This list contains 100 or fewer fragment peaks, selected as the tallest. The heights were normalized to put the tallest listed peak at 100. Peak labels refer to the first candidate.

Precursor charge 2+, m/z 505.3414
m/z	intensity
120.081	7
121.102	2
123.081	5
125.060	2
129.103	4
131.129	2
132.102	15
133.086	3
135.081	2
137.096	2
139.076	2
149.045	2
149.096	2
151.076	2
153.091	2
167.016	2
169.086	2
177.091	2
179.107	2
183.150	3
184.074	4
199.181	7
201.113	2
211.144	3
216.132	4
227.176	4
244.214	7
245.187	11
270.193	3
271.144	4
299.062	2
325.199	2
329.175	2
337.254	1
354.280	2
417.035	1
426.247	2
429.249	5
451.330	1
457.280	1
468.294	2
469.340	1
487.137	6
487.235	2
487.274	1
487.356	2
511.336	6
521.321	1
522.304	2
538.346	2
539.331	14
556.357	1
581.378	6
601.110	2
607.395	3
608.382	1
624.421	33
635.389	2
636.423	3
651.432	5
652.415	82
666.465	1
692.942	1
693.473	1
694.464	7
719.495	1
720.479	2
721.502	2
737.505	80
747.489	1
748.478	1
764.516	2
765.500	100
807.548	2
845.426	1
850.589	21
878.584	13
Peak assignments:
y1: 132.10
y2-H2O: 227.18
y2: 245.19
b3: 325.20
b4: 426.25
internal-PRTL: 468.29
a5: 511.34
b5-H2O: 521.32
b5-NH3: 522.30
b5: 539.33
internal-PRTLL: 581.38
a6: 624.42
b6-NH3: 635.39
b6: 652.42
internal-PRTLLL: 694.46
a7: 737.51
b7-H2O: 747.49
b7-NH3: 748.48
b7: 765.50
a8: 850.59
b8: 878.58
Hits:
- APRTLLLLL - confident, 99%
Mods: none
Monoisotopic mass: 1008.6696 Da
Bond coverage: 6 of 8
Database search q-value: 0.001
Neutral mass: 1008.668 Da

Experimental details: The specimen is from Homo sapiens. Frozen tumor tissue homogenized in CHAPS lysis buffer; MHC I complexes immunoprecipitated with W6/32 antibody beads, acid-eluted, peptides desalted on C18 stage tips; label-free nanoLC-MS/MS (C18, positive mode) on Q Exactive HF or Orbitrap Exploris 480. The sample: material: lung tumor tissue; clinical group: non-small cell lung carcinoma; extract: MHC class I immunoprecipitation (W6/32), eluted peptides. The peptides were measured without protease digestion.